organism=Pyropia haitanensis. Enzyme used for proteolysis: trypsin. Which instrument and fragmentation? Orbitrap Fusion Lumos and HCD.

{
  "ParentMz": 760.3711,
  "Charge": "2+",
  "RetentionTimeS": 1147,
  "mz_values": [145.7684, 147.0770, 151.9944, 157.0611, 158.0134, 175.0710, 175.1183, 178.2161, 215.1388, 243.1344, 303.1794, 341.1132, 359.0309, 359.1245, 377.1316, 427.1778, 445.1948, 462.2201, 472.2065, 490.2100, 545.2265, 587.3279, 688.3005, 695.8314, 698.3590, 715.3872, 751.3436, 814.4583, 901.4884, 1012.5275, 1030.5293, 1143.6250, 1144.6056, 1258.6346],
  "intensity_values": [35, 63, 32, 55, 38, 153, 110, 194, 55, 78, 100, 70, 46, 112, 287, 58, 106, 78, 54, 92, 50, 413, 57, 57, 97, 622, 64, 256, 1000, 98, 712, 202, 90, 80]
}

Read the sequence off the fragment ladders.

In neutral form, the 2+ precursor at m/z 760.3711 has a mass of 1518.728 Da.

Take water plus a proton (19.018) as the start and read the y series from the C-terminus:
y1 175.1183: +156.1005 = R
y2 303.1794: +128.0611 = Q
y 587.3279: +284.1485 = a gap, perhaps Q + R
y 715.3872: +128.0593 = Q
y 814.4583: +99.0711 = V
y 901.4884: +87.0301 = S
y 1030.5293: +129.0409 = E
y 1143.6250: +113.0957 = L/I
y 1258.6346: +115.0096 = D
From: last y ion; to: whole peptide (MH+); difference: 261.10 = a gap, perhaps F + N

The b-ion series, read from the N-terminus, with a start of 1.007 (one proton):
b2 175.0710: +174.0637 = a gap, perhaps A + C, or S + S
b4 377.1316: +202.0606 = a gap, perhaps A + M, or C + V, or D + S
b5 490.2100: +113.0784 = L/I

Between the cleavages of b 175.0710 and y 1258.6346, by the precursor mass: 87.04 = S

So far the sequence reads [174.0637 Da]SDLESVQ[284.1485 Da]QR, with masses in place of the unread parts. L is written for L/I.

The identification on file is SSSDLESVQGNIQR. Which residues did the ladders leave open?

174.0637 Da is SS, whose residues add up to 174.064.
284.1485 Da is GNI, whose residues add up to 284.148.
Its calculated mass is 1518.727 Da, and the precursor gives 1518.728.

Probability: 0.99
Fragment matches:
175.1183,y1
303.1794,y2
587.3279,y5
715.3872,y6
814.4583,y7
901.4884,y8
1030.5293,y9
1143.6250,y10
1258.6346,y11
175.0710,b2
377.1316,b4
490.2100,b5
698.3590,y6-17
1012.5275,y9-18
157.0611,b2-18
359.1245,b4-18
472.2065,b5-18
147.0770,a2
462.2201,a5
215.1388,internal LE-28
243.1344,internal LE
445.1948,internal SDLE